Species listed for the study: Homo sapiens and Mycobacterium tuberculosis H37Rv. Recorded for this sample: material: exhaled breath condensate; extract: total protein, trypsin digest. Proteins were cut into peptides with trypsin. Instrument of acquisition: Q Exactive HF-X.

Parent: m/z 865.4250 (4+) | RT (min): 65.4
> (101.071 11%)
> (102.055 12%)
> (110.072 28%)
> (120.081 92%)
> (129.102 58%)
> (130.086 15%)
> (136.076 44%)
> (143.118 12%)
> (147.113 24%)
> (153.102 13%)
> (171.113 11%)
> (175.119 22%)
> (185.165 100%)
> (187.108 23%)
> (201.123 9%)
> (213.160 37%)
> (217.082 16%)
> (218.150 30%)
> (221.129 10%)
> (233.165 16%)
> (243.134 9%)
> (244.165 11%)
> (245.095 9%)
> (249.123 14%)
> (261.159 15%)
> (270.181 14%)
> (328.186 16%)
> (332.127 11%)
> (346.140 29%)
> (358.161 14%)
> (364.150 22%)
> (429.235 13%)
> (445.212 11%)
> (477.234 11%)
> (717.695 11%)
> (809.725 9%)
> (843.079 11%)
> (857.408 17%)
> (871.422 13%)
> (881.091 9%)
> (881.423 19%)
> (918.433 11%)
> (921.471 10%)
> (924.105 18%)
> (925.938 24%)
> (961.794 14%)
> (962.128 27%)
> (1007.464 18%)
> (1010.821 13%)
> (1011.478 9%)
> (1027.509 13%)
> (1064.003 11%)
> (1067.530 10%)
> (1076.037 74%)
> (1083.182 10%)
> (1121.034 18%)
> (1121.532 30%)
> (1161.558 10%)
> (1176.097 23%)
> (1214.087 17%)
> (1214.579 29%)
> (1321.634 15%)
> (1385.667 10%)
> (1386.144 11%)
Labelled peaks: a2 at 185.165 | imm. F at 120.081 | y1-H2O at 129.102 | imm. Y at 136.076 | b2 at 213.160 | y2 at 218.150 | y19^2 iso1 at 1121.532 | int. DTF-H2O at 346.140 | y20^2 iso1 at 1214.579 | imm. H at 110.072 | y24^3 iso1 at 962.128 | y16^2 at 925.938 | y1 at 147.113 | int. DTF at 364.150 | y19^2 at 1121.034 | y17^2 at 1007.464 | y23^3 at 924.105 | y20^2 at 1214.087 | y15^2 at 857.408 | int. FL-CO at 233.165 | b3 at 328.186 | int. DT at 217.082 | int. FL at 261.159 | y1-NH3 at 130.086 | int. TF at 249.123 | int. LED at 358.161 | y24^3 at 961.794 | y25^3 at 1010.821 | b4 at 429.235 | imm. E at 102.055 | int. DTFL at 477.234 | y18^2 at 1064.003 | int. TF-CO at 221.129 | y20^3 at 809.725 | y2-NH3 at 201.123 | int. LE at 243.134
Proposed peptides:
1. LVDTFLEDVK[Carboxymethyl]NLYHSEAFSINFRDAEEAK (more likely than not)
Observed mass: 3457.671 Da